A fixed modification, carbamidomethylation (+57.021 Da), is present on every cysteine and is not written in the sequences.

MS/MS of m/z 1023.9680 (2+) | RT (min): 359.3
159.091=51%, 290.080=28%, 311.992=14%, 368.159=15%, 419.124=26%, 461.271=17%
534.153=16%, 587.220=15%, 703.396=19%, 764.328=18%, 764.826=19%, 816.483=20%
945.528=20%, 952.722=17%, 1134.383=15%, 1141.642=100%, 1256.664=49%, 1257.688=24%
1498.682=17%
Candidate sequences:
1. EGWCEEDPVEILESVQK, highly likely, 90%
Modifications: only the fixed ones | Monoisotopic mass: 2045.9252 Da | Error: -1.8 ppm | Matched intensity: 66% | Backbone bonds with an ion: 6 of 16 | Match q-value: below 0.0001 | Protein match: Probable glycerol kinase (TRIADDRAFT_20207, B3RIG4) | Position in protein: 46-62 | Precursor neutral mass: 2045.921 Da | Stretches of unproven order: E1-E6, P8-V9, L12-E13, S14-K17
Annotated peaks:
461.271 y4
703.396 y6
816.483 y7
945.528 y8
1141.642 y10
1256.664 y11
290.080 internal CE
419.124 internal CEE
159.091 imm(W)

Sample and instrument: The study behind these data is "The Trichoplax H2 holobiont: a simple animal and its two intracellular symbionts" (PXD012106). Derived from Trichoplax sp. H2. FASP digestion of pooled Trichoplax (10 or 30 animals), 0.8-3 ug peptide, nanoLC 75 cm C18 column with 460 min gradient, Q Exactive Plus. Sample details: material: whole animals. Proteins were proteolysed with trypsin. Peptides were fragmented with HCD.